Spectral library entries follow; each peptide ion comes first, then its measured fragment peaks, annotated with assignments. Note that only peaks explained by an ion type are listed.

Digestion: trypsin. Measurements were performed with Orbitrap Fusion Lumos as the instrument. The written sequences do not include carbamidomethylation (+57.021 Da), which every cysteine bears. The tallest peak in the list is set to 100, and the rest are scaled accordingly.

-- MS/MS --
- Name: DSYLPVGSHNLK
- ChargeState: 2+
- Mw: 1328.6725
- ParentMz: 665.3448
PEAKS
110.071|2% (Imm-H)
129.102|3% (y1-H2O)
130.085|1% (y1-NH3)
136.075|56% (Imm-Y)
147.113|3% (y1)
169.133|5% (PV-CO internal)
175.071|1% (a2)
185.055|1% (b2-H2O)
197.128|2% (PV internal)
203.066|3% (b2)
252.108|2% (HN internal)
338.135|5% (a3)
348.118|44% (b3-H2O)
366.127|14% (b3)
374.241|3% (y3)
396.161|2% (GSHN internal)
478.239|3% (PVGSH internal)
511.299|4% (y4)
592.282|9% (b11++)
598.333|3% (y5)
655.351|18% (y6)
754.419|7% (y7)
833.461|3% (y8-H2O)
834.449|6% (y8-NH3)
851.471|100% (y8)
964.554|8% (y9)
Conf.: very strong

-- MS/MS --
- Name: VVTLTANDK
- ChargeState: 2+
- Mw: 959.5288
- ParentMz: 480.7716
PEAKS
129.102|8% (y1-H2O)
130.086|4% (y1-NH3)
147.113|8% (y1)
171.149|77% (a2)
173.091|3% (TA internal)
173.128|3% (VT-CO internal)
187.144|13% (TL-CO internal)
199.144|33% (b2)
201.123|5% (VT internal)
215.139|9% (TL internal)
262.139|5% (y2)
282.180|6% (b3-H2O)
298.176|3% (TLT-H2O internal)
300.193|6% (b3)
316.185|3% (TLT internal)
359.155|7% (y3-NH3)
372.697|4% (y7-H2O++)
376.182|14% (y3)
402.163|7% (TAND internal)
422.232|5% (y8-H2O++)
430.197|3% (y4-NH3)
447.218|18% (y4)
531.246|4% (y5-NH3)
548.267|42% (y5)
661.350|23% (y6)
744.387|11% (y7-H2O)
762.397|100% (y7)
843.464|2% (y8-H2O)
861.468|12% (y8)
Conf.: very strong

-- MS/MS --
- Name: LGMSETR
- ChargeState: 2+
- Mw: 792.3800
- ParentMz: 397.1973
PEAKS
102.054|1% (Imm-E)
104.053|14% (Imm-M)
143.117|6% (a2)
158.091|2% (y1-NH3)
171.112|8% (b2)
175.119|14% (y1)
259.139|6% (y2-NH3)
276.166|26% (y2)
405.209|5% (y3)
492.240|32% (y4)
662.294|4% (y6-H2O)
663.270|3% (y6-NH3)
680.302|100% (y6)
Conf.: very strong

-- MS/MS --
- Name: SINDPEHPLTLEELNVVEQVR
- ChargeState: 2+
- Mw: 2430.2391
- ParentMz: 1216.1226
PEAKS
110.071|19% (Imm-H)
173.128|8% (a2)
175.119|8% (y1)
201.123|7% (b2)
227.102|5% (PE internal)
230.079|2% (ND internal)
235.118|4% (HP internal)
267.109|2% (EH internal)
346.149|4% (PEH-H2O internal)
364.159|12% (PEH internal)
402.247|6% (y3)
430.194|7% (b4)
531.290|4% (y4)
630.358|5% (y5)
656.291|8% (b6)
765.353|22% (a7)
775.329|3% (b7-H2O)
776.313|3% (b7-NH3)
793.346|25% (b7)
826.438|3% (y7-NH3)
843.471|4% (y7)
879.482|7% (y15-H2O++)
879.974|13% (y15-NH3++)
956.553|11% (y8)
1085.597|5% (y9)
1207.626|3% (precursor-NH3++)
1327.721|5% (y11)
1428.769|18% (y12)
1541.845|4% (y13)
1638.901|100% (y14)
1775.959|11% (y15)
2002.056|23% (y17)
2431.242|42% (precursor)
Conf.: very strong